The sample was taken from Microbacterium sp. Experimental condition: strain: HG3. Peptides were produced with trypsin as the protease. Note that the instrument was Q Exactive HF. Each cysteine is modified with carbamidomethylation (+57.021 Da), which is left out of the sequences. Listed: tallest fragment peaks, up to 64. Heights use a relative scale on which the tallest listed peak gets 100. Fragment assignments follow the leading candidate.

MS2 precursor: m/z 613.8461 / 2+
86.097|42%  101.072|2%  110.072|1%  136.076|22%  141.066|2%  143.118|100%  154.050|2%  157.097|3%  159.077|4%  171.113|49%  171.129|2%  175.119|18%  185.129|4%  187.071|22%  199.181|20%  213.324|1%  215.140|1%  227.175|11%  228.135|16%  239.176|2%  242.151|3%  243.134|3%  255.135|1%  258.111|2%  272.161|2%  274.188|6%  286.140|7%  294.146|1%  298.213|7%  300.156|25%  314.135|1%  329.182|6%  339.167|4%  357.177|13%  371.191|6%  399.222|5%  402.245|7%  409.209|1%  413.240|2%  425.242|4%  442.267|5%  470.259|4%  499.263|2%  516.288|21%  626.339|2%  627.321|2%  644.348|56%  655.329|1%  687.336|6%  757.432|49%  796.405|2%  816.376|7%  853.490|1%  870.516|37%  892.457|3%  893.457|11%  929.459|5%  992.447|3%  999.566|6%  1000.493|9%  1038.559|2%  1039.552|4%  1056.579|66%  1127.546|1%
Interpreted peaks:
* 143.118 = a2
* 1056.579 = y9
* 644.348 = y5
* 171.113 = b2
* 757.432 = y6
* 86.097 = imm(L/I)
* 870.516 = y7
* 300.156 = internal-GEL
* 187.071 = internal-GE
* 516.288 = y4
* 199.181 = internal-LI-CO
* 175.119 = y1
* 228.135 = b3
* 357.177 = b4
* 227.175 = internal-LI
* 402.245 = y3
* 286.140 = internal-VGE
* 999.566 = y8
* 274.188 = y2
* 329.182 = a4
* 442.267 = a5
* 399.222 = internal-VGEL
* 470.259 = b5
* 339.167 = b4-H2O
* 159.077 = internal-GE-CO
* 1039.552 = y9-NH3
* 243.134 = internal-EL
* 157.097 = internal-VG
* 242.151 = internal-IQ
* 413.240 = internal-GELI
* 1038.559 = y9-H2O
* 627.321 = y5-NH3
* 101.072 = imm(Q)
* 499.263 = y4-NH3
* 215.140 = internal-EL-CO
* 853.490 = y7-NH3
Peptide call: AVGELIQNQVR (99%)
Mods: none | Formula: C52H91N17O17 | Theoretical neutral mass: 1225.6779 Da | Error: -0.2 ppm | Bonds covered: 9 of 10 | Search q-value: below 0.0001